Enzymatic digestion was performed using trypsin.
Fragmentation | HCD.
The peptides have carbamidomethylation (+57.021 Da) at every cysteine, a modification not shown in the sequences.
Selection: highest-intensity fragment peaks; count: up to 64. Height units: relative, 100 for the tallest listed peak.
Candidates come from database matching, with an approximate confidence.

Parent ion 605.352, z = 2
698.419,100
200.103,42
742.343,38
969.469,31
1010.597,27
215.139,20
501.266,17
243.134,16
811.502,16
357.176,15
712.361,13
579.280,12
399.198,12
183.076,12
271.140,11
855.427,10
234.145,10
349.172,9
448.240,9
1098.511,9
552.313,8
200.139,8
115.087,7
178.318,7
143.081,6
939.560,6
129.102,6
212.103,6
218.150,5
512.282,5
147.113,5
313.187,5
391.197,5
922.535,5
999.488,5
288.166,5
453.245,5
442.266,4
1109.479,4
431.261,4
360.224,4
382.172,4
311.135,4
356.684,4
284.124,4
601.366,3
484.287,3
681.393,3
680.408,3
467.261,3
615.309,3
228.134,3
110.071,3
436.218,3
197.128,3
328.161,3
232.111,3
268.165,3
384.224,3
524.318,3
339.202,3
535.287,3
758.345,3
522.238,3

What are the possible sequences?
{"AQAQIPGLANVK": "99%"}

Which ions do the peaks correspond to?
y1-H2O+ (129.10); y1+ (147.11); b2-NH3+ (183.08); b2+ (200.10); int IPG (268.17); b3+ (271.14); int AQI (313.19); int QAQ (328.16); int QIP (339.20); y3+ (360.22); b4-NH3+ (382.17); b4+ (399.20); y4+ (431.26); int PGLAN (453.25); a5+ (484.29); b5+ (512.28); int PGLANV (552.31); y6+ (601.37); y7-NH3+ (681.39); y7+ (698.42); y8+ (811.50); y9-NH3+ (922.54); y9+ (939.56); y10+ (1010.60)
Looks chimeric with: LENIYMVDSK, 2+, precursor 606.30. Ions: y2+ (234.15); b2+ (243.13); y3+ (349.17); b3+ (357.18); y4+ (448.24); y5+ (579.28); y6+ (742.34); y7+ (855.43); y8+ (969.47); y9+ (1098.51)